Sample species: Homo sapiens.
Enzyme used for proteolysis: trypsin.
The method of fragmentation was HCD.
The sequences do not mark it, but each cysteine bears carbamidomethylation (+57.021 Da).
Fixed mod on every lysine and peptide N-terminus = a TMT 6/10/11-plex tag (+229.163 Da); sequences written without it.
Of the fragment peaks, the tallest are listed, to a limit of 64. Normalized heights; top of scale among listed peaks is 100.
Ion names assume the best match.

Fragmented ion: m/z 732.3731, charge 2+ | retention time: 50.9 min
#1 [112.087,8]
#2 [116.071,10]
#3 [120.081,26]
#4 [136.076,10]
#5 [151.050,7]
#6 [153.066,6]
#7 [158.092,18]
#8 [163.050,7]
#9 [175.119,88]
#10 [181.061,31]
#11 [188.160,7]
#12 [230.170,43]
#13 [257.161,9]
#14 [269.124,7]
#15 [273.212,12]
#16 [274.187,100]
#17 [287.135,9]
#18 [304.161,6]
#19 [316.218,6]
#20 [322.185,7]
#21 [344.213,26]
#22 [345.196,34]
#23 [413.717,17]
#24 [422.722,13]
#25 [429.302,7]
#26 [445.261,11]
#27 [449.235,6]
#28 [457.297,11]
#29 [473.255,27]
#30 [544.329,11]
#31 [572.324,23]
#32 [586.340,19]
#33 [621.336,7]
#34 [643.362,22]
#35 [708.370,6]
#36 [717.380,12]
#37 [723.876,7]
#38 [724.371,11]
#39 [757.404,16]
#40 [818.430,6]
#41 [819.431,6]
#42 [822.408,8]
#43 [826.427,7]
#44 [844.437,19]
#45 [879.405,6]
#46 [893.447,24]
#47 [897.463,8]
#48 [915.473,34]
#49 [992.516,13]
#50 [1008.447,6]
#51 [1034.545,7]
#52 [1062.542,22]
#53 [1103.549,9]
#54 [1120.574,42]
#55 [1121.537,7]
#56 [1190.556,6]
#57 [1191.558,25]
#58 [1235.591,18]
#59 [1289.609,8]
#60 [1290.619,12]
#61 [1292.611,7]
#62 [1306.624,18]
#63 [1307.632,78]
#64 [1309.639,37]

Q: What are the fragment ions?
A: 112.087 (imm. R-NH3) | 158.092 (y1-NH3) | 175.119 (y1) | 230.170 (tag ion) | 257.161 (y2-NH3) | 274.187 (y2) | 316.218 (a1) | 344.213 (b1) | 429.302 (a2) | 457.297 (b2) | 586.340 (b3) | 717.380 (b4) | 818.430 (b5) | 1190.556 (b8)

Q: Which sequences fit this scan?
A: NIEMTQEDVR
Confidence in the match: 0.99
Alternative assignments: -

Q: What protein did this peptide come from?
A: U5 small nuclear ribonucleoprotein 200 kDa helicase (SNRNP200, O75643), residues 638 to 647.

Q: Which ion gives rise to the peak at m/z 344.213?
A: m/z: 344.213 | Ion: b1 | Description: the first residue (N), charge 1+

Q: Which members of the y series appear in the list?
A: y1 and y2.